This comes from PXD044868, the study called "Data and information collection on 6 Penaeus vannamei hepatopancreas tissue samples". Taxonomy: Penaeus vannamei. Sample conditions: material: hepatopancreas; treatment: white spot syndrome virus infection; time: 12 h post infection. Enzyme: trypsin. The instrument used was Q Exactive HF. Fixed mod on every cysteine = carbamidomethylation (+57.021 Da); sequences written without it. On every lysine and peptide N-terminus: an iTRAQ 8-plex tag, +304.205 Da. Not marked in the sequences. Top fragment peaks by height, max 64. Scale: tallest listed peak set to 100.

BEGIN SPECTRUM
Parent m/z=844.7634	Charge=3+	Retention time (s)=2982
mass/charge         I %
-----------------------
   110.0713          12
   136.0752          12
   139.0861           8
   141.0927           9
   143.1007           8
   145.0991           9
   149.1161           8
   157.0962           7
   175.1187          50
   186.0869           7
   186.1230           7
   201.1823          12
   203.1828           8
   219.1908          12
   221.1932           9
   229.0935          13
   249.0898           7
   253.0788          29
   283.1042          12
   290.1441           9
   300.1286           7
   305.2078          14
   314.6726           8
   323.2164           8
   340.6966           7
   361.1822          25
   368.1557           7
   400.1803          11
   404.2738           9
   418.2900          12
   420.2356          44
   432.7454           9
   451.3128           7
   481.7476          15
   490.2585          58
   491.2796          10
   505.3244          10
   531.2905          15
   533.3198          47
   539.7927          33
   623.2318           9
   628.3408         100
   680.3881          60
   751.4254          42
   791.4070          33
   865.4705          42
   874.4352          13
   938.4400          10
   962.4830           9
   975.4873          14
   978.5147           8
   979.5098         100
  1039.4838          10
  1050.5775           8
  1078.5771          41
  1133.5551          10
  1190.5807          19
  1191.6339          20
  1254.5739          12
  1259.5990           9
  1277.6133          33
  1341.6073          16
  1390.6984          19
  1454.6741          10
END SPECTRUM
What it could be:
* DLFANNVLSGGTTM[+15.9949]YPGIADR, firm, 99%
Mods: oxidation on M14 | Chemical formula: C103[13C]7H174N29[15N]O36S | Observed mass: 2531.268 Da
Fragment assignments:
ion	m/z
y6	628.3408
b6	979.5098
b3	680.3881
y1	175.1187
b2	533.3198
b1	420.2356
b4	751.4254
b5	865.4705
b7	1078.5771
y7	791.4070
y13-CH4SO	1277.6133
y3	361.1822
y14-CH4SO	1390.6984
y12-CH4SO	1190.5807
y13	1341.6073
y5	531.2905
y9-CH4SO	975.4873
internal NN	229.0935
y8-CH4SO	874.4352
immonium Y	136.0752
y12	1254.5739
y8	938.4400
y9	1039.4838
y11-CH4SO	1133.5551
y14	1454.6741
a2	505.3244
b6-NH3	962.4830
y2	290.1441
a7	1050.5775
y6++	314.6726
internal ANN	300.1286
internal TM[+15.9949]	249.0898
internal AN	186.0869